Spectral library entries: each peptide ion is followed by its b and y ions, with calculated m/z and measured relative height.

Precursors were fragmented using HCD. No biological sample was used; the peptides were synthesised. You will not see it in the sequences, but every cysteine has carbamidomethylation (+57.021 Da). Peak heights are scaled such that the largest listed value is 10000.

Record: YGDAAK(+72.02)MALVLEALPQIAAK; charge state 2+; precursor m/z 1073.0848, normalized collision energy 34
147.113|1552 = y1
218.150|1521 = y2
289.187|2418 = y3
336.119|1871 = b3
402.271|1986 = y4
407.156|1304 = b4
478.193|1098 = b5
527.319|682 = y10(2+)
627.382|10000 = y6
678.309|904 = b6
740.466|1261 = y7
811.504|957 = y8
940.546|911 = y9
1053.630|1182 = y10
1152.699|928 = y11

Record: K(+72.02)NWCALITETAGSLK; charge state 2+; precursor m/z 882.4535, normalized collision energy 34
147.113|1829 = y1
260.197|1058 = y2
315.166|10000 = b2
347.229|893 = y3
404.250|2390 = y4
475.287|2350 = y5
501.246|5869 = b3
576.335|3926 = y6
705.378|2822 = y7
806.425|9868 = y8
919.509|7310 = y9
1032.594|5825 = y10
1103.631|6802 = y11

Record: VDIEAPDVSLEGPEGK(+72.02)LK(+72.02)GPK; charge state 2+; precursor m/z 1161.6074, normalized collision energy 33
147.113|1827 = y1
215.103|988 = b2
301.187|2410 = y3
328.187|1113 = b3
501.303|1246 = y4
614.387|1874 = y5
871.525|2404 = y7
1097.620|4844 = y9
1154.642|10000 = y10
1283.684|3376 = y11
1396.768|1427 = y12
1483.800|5591 = y13
1794.948|3416 = y16

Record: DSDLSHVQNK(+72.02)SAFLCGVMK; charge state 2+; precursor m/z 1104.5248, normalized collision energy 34
147.113|4927 = y1
278.153|10000 = y2
318.093|3623 = b3
377.222|1779 = y3
431.177|678 = b4
434.243|5532 = y4
518.209|1809 = b5
598.781|1321 = b10(2+)
642.297|1334 = b11(2+)
655.268|8628 = b6
751.350|1024 = b13(2+)
754.337|7109 = b7
882.395|4375 = b8
996.438|3101 = b9
1196.554|3936 = b10
1354.623|3235 = b12
1501.692|2615 = b13
1614.776|1062 = b14

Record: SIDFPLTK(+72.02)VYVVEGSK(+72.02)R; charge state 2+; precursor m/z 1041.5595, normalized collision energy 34
175.119|5200 = y1
201.123|6064 = b2
316.150|10000 = b3
375.235|690 = y2
462.267|884 = y3
463.219|1154 = b4
519.289|4238 = y4
648.331|2974 = y5
747.400|3870 = y6
846.468|4177 = y7
1009.531|9639 = y8
1108.600|6470 = y9
1308.716|5044 = y10
1409.763|4863 = y11
1522.848|1877 = y12
1619.900|8906 = y13

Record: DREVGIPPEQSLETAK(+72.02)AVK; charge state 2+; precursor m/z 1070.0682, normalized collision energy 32
147.113|1471 = y1
246.181|1576 = y2
317.218|1837 = y3
401.178|282 = b3
500.246|746 = b4
517.334|1222 = y4
557.268|1047 = b5
588.372|246 = y5
670.352|10000 = b6
689.419|801 = y6
818.462|522 = y7
911.963|388 = b16(2+)
931.546|102 = y8
947.481|383 = b17(2+)
993.500|493 = b9
997.015|224 = b18(2+)
1012.555|578 = y18(2+)
1121.559|123 = b10
1146.636|694 = y10
1208.591|56 = b11
1321.675|587 = b12
1450.717|653 = b13
1469.785|1774 = y13
1622.802|339 = b15
1893.955|275 = b17

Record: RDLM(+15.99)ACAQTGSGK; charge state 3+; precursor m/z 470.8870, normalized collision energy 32
147.113|1340 = y1
204.134|962 = y2
266.631|3748 = b4(2+)
289.151|778 = y6(2+)
291.166|2162 = y3
302.150|1461 = b5(2+)
348.188|2898 = y4
385.219|4502 = b3
449.235|5112 = y5
532.255|10000 = b4
577.294|1385 = y6
603.292|3511 = b5
627.776|362 = y12(2+)
648.331|3142 = y7

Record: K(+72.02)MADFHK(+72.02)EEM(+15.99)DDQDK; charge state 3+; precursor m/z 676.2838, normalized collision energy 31
147.113|6265 = y1
253.116|195 = y4(2+)
262.140|5005 = y2
332.164|6953 = b2
390.198|2595 = y3
401.681|236 = b6(2+)
403.201|2441 = b3
501.739|735 = b7(2+)
505.225|3188 = y4
518.228|2059 = b4
566.261|569 = b8(2+)
613.248|532 = y9(2+)
620.252|1401 = y5
630.782|659 = b9(2+)
665.296|275 = b5
681.778|2234 = y10(2+)
704.300|870 = b10(2+)
755.312|4033 = y11(2+)
761.813|1139 = b11(2+)
767.288|1165 = y6
802.355|2286 = b6
812.825|984 = y12(2+)
819.327|176 = b12(2+)
848.344|10000 = y13(2+)
883.356|369 = b13(2+)
896.330|1519 = y7
913.864|5679 = y14(2+)
1002.471|143 = b7
1025.373|2075 = y8
1225.489|2357 = y9
1260.557|527 = b9

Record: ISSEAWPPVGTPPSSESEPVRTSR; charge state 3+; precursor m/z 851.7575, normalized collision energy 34
175.119|663 = y1
201.123|209 = b2
262.151|98 = y2
288.155|69 = b3
358.214|64 = y6(2+)
417.198|79 = b4
466.251|142 = y8(2+)
488.235|183 = b5
666.331|185 = y12(2+)
674.314|352 = b6
714.857|1827 = y13(2+)
715.421|275 = y6
765.381|211 = y14(2+)
771.367|84 = b7
793.892|977 = y15(2+)
843.426|467 = y16(2+)
891.953|1912 = y17(2+)
940.479|10000 = y18(2+)
1033.519|879 = y19(2+)
1069.037|346 = y20(2+)
1133.559|109 = y21(2+)
1177.075|132 = y22(2+)
1331.655|106 = y12
1428.708|347 = y13

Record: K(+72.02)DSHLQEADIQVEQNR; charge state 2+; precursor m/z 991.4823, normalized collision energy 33
175.119|4460 = y1
653.325|3694 = b5
833.911|2764 = y14(2+)
886.474|5747 = y7
1072.538|4326 = y9
1096.491|3149 = b9
1201.581|7520 = y10
1329.639|10000 = y11
1442.723|5342 = y12

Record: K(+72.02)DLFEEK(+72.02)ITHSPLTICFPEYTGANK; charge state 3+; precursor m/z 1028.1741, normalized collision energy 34
147.113|904 = y1
261.156|2097 = y2
316.150|9253 = b2
332.193|627 = y3
353.176|912 = b5(2+)
389.214|2683 = y4
429.234|9287 = b3
440.214|1022 = y8(2+)
490.262|2881 = y5
576.303|785 = b4
653.325|2981 = y6
693.351|390 = b10(2+)
705.345|461 = b5
736.867|516 = b11(2+)
782.368|677 = y7
785.393|349 = b12(2+)
834.388|538 = b6
879.421|10000 = y8
892.459|316 = b14(2+)
1026.489|3325 = y9
1029.017|425 = b16(2+)
1034.504|846 = b7
1147.588|316 = b8
1384.186|345 = y23(2+)
1385.695|786 = b10
1472.727|1022 = b11
1513.736|376 = y13
1682.864|381 = b13

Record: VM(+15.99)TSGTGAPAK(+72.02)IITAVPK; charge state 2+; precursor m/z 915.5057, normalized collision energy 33
147.113|1345 = y1
244.166|10000 = y2
247.111|6353 = b2
343.234|1619 = y3
348.159|2043 = b3
414.271|644 = y4
435.191|416 = b4
515.319|2235 = y5
545.266|543 = b11(2+)
555.350|637 = y10(2+)
628.403|1638 = y6
650.281|479 = b7
708.874|579 = b14(2+)
721.319|630 = b8
741.487|1190 = y7
941.603|411 = y8
1089.525|602 = b11
1109.693|8574 = y10
1180.730|1323 = y11
1237.751|2869 = y12
1338.799|837 = y13
1395.821|2075 = y14
1482.853|974 = y15
1583.900|1981 = y16

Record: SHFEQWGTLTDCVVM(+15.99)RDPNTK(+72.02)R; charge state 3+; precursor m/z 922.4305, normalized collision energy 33
175.119|1389 = y1
225.098|10000 = b2
372.167|4189 = b3
501.209|1914 = b4
629.268|1633 = b5
687.378|8403 = y5
802.405|253 = y6
815.347|645 = b6
975.972|296 = y16(2+)
1187.548|169 = b10

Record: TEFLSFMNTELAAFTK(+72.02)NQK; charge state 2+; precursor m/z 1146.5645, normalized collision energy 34
147.113|571 = y1
231.098|10000 = b2
275.171|774 = y2
378.166|4810 = b3
389.214|3040 = y3
589.330|3452 = y4
690.378|4207 = y5
837.446|3125 = y6
908.484|3525 = y7
979.521|2394 = y8
1092.605|2201 = y9
1221.647|1693 = y10
1322.695|1290 = y11
1436.738|1796 = y12
1567.778|825 = y13
1714.847|829 = y14
1801.879|1016 = y15